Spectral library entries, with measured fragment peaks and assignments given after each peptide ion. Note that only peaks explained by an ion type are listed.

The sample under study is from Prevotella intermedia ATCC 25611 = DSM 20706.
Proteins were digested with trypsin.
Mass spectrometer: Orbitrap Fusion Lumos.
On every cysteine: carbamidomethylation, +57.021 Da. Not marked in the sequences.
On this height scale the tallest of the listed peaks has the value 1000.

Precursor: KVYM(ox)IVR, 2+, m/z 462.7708
84.080,1000 immonium K-17;
86.096,476 immonium L/I;
101.107,224 a1;
136.076,290 immonium Y;
175.119,358 y1;
228.171,117 b2;
430.772,189 precursor-64^2;
454.262,175 precursor-17^2;
534.308,119 y4;
633.372,964 y5-64;
697.370,558 y5;
732.441,535 y6-64;
796.439,331 y6
Estimated confidence: 99%